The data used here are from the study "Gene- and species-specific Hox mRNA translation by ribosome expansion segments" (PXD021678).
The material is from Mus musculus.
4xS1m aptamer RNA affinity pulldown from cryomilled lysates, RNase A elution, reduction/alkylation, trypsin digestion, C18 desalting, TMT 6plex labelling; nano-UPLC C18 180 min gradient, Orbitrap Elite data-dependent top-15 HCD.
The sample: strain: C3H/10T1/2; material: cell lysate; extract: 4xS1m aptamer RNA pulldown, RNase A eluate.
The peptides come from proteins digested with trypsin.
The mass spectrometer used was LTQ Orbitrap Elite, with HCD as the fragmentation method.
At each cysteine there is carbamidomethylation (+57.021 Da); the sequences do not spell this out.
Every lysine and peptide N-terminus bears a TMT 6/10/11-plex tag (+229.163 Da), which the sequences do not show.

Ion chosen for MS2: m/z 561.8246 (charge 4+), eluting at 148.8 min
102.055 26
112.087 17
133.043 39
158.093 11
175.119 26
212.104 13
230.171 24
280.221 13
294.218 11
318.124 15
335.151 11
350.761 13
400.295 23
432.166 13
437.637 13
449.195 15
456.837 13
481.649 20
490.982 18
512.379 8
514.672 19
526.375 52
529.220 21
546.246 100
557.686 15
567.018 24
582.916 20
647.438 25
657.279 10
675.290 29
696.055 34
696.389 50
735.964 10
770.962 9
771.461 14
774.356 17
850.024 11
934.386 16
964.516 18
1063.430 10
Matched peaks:
175.119 y1 +R
335.151 y2 +C
449.195 y3 +N
546.246 y4 +P
675.290 y5 +E
774.356 y6 +V
934.386 y7 +C
1063.430 y8 +E
294.218 b1++ +K
350.761 b2++ +I
400.295 b3++ +V
456.837 b4++ +L
437.637 b7+++ +RLE
735.964 b8++ +C
490.982 b8+++
850.024 b10++ +VE
567.018 b10+++
158.093 y1-NH3
318.124 y2-NH3
432.166 y3-NH3
529.220 y4-NH3
657.279 y5-H2O
526.375 b5-NH3++
582.916 b6-NH3++
647.438 b7-NH3++
212.104 int PN
102.055 Imm-E
112.087 Imm-R-NH3
133.043 Imm-C(cam)
230.171 cleaved tag
Putative peptide: KIVLRLECVEPNCR
Assignment confidence: firm
Theoretical neutral mass: 2243.2648 Da | Cleavages seen: 12 of 13 | Taxon: Mus musculus